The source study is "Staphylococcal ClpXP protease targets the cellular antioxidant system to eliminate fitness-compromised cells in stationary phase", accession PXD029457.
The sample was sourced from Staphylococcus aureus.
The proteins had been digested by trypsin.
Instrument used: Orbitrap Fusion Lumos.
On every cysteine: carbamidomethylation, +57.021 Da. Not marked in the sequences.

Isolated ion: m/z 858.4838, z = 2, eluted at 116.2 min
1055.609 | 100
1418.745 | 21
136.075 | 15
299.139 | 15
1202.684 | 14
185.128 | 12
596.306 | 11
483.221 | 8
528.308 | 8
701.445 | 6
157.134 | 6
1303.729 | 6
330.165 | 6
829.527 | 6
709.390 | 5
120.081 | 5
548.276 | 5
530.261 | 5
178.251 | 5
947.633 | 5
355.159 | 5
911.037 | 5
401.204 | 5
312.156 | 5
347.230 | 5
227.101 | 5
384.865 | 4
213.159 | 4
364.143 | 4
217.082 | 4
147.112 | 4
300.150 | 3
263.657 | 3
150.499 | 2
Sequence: IAIDTFPEQQLLSLK [high]
Mods: none | Elemental formula: C79H130N18O24 | Theoretical neutral mass: 1714.9505 Da | Precursor error: +1.5 ppm | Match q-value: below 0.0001
Explained peaks: [(120.081, "imm F"), (147.112, "y1"), (157.134, "a2"), (185.128, "b2"), (217.082, "int DT"), (227.101, "int PE"), (312.156, "int IDT-H2O"), (330.165, "int IDT"), (347.230, "y3"), (355.159, "int PEQ"), (401.204, "int AIDT"), (483.221, "int PEQQ"), (528.308, "y9 2+"), (596.306, "int PEQQL"), (701.445, "y6"), (709.390, "int PEQQLL"), (829.527, "y7"), (1055.609, "y9"), (1202.684, "y10"), (1303.729, "y11"), (1418.745, "y12")]